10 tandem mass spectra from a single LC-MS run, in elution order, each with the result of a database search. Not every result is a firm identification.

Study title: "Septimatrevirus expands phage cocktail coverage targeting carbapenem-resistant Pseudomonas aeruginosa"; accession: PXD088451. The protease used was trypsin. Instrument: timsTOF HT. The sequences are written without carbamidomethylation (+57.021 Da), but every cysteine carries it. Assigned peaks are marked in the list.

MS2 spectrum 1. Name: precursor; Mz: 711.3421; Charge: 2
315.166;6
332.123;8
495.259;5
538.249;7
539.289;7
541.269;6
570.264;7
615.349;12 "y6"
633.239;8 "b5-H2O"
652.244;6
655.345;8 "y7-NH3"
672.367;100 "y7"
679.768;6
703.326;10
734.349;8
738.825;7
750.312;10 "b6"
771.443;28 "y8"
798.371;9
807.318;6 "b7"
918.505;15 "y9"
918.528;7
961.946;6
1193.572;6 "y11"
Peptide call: EVDCFVGPNLGSK, 90%
Modified residues: only the fixed ones
Intensity explained: 65%
Protein match: Uncharacterized protein (A0A6M4B9T0)
Measured neutral mass: 1420.670 Da
Order not fixed by the main ion series: E1-V2, D3-C4, P8-K13

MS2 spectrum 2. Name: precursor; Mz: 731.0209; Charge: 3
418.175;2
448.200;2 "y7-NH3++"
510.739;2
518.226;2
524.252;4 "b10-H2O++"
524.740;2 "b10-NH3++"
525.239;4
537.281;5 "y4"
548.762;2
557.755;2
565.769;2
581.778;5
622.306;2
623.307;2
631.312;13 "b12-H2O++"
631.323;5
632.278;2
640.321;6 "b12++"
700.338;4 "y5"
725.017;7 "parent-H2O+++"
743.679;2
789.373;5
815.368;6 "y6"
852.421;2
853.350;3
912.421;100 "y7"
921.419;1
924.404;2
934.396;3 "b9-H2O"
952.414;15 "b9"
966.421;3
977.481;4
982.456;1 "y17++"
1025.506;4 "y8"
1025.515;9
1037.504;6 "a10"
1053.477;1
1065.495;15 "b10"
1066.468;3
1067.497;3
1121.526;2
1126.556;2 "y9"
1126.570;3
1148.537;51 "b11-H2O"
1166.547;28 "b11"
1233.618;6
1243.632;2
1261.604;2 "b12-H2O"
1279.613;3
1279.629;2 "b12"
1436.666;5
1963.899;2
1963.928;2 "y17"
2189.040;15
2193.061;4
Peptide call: VQTEHN[+0.9840]GNALTLPDYFTNR, 65% / VQTEHNGN[+0.9840]ALTLPDYFTNR, 15%
The fragments leave the site open.
Measured neutral mass: 2190.041 Da

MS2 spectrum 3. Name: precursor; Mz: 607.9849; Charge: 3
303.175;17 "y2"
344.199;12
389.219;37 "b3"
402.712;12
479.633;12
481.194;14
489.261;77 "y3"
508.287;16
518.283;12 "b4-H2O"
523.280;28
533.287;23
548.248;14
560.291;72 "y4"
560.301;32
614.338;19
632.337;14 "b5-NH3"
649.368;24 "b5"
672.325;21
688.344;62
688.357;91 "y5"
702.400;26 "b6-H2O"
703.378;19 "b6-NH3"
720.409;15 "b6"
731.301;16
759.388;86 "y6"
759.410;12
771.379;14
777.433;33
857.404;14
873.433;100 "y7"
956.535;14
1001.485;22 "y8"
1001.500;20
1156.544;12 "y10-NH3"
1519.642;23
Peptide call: QLFFIATQNAQAWQR, 99%
Modified residues: none
Intensity explained: 60%
Protein match: Tail fiber protein (A0A6M4B7C7)
Measured neutral mass: 1820.933 Da
Order not fixed by the main ion series: Q1-F3, F4-I5, Q14-R15

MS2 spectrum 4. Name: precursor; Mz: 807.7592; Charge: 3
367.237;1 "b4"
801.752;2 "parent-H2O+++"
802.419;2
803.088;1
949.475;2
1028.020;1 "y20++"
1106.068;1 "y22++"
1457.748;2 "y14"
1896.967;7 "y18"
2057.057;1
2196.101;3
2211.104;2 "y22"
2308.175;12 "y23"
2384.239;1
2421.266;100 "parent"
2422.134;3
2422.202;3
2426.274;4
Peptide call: IPGVSAPLNN[+0.9840]GTGSHDLALNFGIR, 50% / IPGVSAPLN[+0.9840]NGTGSHDLALNFGIR, 5%
The fragments leave the site open.
Measured neutral mass: 2420.256 Da

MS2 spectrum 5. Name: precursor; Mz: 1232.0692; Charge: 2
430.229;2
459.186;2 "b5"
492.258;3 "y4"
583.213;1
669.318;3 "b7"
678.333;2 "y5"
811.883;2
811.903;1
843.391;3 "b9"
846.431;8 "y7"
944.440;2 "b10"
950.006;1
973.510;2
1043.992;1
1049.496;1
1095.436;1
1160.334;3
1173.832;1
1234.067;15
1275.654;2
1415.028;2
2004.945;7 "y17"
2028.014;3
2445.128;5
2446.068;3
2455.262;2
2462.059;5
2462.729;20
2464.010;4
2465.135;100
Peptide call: ANASDPLSSTTWEEQPAWSVMR, 90%
Modified residues: none
Intensity explained: 14%
Protein match: Tail fiber protein (A0AB39AI84)
Measured neutral mass: 2462.124 Da
Order not fixed by the main ion series: A1-D5, P6-L7, T11-Q15, P16-A17, S19-R22

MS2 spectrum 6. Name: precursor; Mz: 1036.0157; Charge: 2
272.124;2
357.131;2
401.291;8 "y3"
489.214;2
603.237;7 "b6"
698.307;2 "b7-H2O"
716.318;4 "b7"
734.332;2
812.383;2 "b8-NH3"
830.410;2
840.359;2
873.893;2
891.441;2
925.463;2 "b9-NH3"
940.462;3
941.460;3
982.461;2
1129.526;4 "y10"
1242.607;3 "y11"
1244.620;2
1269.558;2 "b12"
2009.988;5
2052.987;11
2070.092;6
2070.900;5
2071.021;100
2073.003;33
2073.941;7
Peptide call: TGTNNDILLDDN[-17.0265]GNMVILR, 25% / TGTNNDILLDDNGN[-17.0265]MVILR, 10%
The fragments leave the site open.
Measured neutral mass: 2070.017 Da

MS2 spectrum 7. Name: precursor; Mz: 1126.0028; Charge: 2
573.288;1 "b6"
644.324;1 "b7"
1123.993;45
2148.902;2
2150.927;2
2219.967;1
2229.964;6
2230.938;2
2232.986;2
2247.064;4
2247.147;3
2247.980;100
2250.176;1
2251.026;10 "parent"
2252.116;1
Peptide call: DTTAIAAGFEDLGASFSN[+0.9840]GSYR, 35%
Measured neutral mass: 2249.991 Da

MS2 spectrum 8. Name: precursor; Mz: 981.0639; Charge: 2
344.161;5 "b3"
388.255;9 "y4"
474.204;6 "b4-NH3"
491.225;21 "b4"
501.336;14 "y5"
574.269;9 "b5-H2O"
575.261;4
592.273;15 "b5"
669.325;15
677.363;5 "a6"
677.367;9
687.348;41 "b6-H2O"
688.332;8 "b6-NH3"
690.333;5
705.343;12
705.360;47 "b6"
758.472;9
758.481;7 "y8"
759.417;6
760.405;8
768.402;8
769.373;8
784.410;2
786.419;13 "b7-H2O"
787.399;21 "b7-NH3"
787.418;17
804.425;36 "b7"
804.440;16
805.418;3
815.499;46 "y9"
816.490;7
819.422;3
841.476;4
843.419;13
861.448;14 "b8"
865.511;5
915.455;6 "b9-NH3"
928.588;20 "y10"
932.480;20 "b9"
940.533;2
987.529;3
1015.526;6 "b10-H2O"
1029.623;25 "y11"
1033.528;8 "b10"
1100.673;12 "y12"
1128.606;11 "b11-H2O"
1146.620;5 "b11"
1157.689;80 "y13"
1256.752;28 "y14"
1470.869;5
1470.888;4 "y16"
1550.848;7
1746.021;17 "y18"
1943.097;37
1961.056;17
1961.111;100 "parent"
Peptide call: TNQFTLVGATIGTGVLAVAK, 99%
Modified residues: none
Intensity explained: 75%
Protein match: Uncharacterized protein (A0A6M4B9K2)
Measured neutral mass: 1960.113 Da
Order not fixed by the main ion series: T1-N2, T13-V15, A17-K20

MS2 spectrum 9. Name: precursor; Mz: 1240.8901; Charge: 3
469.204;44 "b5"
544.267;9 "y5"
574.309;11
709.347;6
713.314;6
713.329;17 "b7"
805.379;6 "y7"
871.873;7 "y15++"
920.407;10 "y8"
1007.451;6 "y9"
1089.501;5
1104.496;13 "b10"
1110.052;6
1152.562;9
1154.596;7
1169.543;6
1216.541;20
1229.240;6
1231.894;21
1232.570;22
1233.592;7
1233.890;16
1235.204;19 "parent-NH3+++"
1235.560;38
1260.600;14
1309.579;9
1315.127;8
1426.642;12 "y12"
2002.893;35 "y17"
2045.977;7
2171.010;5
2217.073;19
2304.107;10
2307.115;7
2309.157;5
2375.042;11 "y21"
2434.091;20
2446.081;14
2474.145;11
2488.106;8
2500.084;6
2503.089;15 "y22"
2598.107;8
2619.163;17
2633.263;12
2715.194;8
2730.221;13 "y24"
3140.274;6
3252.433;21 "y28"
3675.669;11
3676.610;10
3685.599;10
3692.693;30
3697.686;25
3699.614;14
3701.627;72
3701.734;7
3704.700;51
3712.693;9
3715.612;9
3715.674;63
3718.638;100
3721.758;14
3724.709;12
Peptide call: VN[-17.0265]GNTPFDYINQGDSIFLDNSQQYSDFNGPNEK, 20% / VNGN[-17.0265]TPFDYINQGDSIFLDNSQQYSDFNGPNEK, 20%
The fragments leave the site open.
Measured neutral mass: 3719.648 Da

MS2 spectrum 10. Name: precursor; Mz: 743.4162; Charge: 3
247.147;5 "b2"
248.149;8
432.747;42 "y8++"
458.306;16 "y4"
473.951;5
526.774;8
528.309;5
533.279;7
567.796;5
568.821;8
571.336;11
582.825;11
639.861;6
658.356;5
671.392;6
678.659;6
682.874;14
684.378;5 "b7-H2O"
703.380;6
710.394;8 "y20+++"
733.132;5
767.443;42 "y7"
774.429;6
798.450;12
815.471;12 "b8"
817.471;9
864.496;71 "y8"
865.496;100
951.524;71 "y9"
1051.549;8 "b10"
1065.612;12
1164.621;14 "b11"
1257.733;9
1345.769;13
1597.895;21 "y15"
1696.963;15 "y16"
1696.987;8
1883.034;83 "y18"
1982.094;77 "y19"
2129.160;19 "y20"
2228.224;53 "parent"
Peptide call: VFVGEVAIVDIISPPPDIGIR with a sodium ion in place of a proton (+21.982 Da); the site is not settled, 90%
Protein match: Phage protein (A0A6M4B7D8)
Measured neutral mass: 2227.227 Da